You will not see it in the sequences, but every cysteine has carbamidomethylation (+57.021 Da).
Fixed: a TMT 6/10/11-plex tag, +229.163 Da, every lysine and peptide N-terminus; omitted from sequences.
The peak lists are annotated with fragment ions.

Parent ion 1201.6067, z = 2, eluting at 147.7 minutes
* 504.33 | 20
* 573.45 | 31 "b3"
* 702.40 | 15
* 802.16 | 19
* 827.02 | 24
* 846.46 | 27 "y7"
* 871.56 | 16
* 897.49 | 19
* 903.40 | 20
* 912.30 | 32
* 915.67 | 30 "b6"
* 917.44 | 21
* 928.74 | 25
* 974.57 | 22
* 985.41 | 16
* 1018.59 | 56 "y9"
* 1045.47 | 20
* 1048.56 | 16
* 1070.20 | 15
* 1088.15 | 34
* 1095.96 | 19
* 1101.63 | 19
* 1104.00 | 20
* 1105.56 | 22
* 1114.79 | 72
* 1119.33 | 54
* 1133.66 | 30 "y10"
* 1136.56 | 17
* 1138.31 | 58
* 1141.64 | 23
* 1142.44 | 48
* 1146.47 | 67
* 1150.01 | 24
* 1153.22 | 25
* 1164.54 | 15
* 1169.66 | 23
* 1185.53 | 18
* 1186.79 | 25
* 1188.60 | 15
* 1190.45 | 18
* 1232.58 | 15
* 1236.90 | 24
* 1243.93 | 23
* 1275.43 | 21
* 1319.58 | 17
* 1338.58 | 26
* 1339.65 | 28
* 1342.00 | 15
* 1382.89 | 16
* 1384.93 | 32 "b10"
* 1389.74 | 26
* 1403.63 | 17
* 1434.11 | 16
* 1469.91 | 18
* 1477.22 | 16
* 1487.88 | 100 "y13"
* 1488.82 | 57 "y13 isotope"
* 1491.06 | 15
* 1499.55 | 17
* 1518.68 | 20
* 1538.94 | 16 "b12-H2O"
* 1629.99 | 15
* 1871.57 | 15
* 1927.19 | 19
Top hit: DIDQTIPAWDTAPLCLGMR
Match confidence: secure
Also possible: -
Mods: only the fixed ones; Molecular formula: C102[13C]4H169N26[15N]O32S2; Mass error: +0.6 ppm; Bond coverage: 5 of 18; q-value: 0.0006; From protein: 3-beta hydroxysteroid dehydrogenase (PAPYR_2135, A0ABQ8UQW1); Protein positions: 276-294; Observed mass: 2401.199 Da; Specificity: one end was not made by the enzyme; Residues whose order the peaks leave open: D1-D3, Q4-I6, P7-W9, T11-A12, P13-R19

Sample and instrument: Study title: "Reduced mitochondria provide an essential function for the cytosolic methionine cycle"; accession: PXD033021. Source organism: Paratrimastix pyriformis. Experimental condition: material: cells; tmt channels: differential centrifugation subcellular fractions (LOPIT). Proteins were digested with trypsin. Acquisition: CID on Orbitrap Fusion. Fragment masses are of low resolution, good to about 0.5 m/z.